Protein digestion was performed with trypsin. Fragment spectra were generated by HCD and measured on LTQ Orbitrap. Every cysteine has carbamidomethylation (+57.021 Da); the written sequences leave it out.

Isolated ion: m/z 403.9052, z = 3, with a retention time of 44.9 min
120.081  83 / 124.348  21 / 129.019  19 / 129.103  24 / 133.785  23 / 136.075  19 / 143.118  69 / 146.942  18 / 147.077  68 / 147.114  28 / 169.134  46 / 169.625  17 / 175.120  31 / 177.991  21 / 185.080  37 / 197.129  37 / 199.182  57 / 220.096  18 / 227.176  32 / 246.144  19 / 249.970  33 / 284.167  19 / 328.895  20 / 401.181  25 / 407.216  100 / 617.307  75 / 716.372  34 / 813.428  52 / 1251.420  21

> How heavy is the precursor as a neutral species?
Evaluating 3 × (m/z − 1.00728) gives 1208.694 Da.

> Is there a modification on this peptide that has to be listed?
No, nothing to report.

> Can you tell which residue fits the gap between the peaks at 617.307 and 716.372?
gap=99.065; residue=valine (V); residue mass=99.068

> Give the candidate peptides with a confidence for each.
1) LLGIPVGEFHK, confident

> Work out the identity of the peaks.
Imm-F (120.081), y1-H2O (129.103), y1 (147.114), PV-CO internal (169.134), PV internal (197.129), a2 (199.182), b2 (227.176), y2 (284.167), y7^2+ (407.216), y5 (617.307), y6 (716.372), y7 (813.428)

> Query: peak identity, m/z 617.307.
At m/z 617.307 the ion is y5, which denotes the last 5 residues (GEFHK), charge 1+.